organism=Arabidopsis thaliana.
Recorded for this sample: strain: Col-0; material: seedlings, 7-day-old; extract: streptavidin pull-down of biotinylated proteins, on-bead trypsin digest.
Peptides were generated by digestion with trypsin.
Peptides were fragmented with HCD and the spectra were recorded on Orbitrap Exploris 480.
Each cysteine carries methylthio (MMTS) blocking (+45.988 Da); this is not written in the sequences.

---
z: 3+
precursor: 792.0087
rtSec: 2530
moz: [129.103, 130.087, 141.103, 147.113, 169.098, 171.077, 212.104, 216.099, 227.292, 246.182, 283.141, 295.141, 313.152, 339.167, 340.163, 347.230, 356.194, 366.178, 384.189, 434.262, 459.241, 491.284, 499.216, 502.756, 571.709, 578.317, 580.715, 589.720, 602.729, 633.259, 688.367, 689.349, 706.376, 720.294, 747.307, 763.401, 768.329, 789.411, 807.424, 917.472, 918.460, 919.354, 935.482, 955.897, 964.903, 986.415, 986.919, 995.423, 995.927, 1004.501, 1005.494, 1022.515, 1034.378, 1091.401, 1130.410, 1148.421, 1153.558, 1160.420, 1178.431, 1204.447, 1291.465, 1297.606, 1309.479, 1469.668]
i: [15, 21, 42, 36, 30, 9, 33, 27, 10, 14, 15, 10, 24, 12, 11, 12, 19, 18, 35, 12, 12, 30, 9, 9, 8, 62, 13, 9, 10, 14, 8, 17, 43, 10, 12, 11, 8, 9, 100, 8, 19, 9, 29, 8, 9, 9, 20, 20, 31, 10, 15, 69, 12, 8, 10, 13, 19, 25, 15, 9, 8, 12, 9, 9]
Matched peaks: 147.11 [y1 +K], 246.18 [y2 +V], 347.23 [y3 +T], 434.26 [y4 +S], 491.28 [y5 +G], 578.32 [y6 +S], 706.38 [y7 +Q], 807.42 [y8 +T], 935.48 [y9 +Q], 1022.52 [y10 +S], 1153.56 [y11 +M], 1297.61 [y13 +GS], 747.31 [y15++ +GD[Cation:Al]], 995.93 [y21++], 768.33 [y24+++ +PNT], 169.10 [b2 +AP], 283.14 [b3 +N], 384.19 [b4 +T], 129.10 [y1-H2O], 130.09 [y1-NH3], 688.37 [y7-H2O], 689.35 [y7-NH3], 789.41 [y8-H2O], 917.47 [y9-H2O], 918.46 [y9-NH3], 459.24 [y9-H2O++], 1004.50 [y10-H2O], 1005.49 [y10-NH3], 502.76 [y10-H2O++], 986.92 [y21-H2O++], 366.18 [b4-H2O], 1204.45 [b14-NH3], 141.10 [a2], 356.19 [a4], 212.10 [internal PN], 216.10 [internal NT], 295.14 [internal PNT-H2O], 313.15 [internal PNT]
Top hit: APNTPASGANGDGSMSQTQSGSTVK + an aluminium ion in place of three protons (+23.958 Da) (site open)
Estimated probability: 0.90
Species: Achromobacter lyticus; Observed mass: 2373.004 Da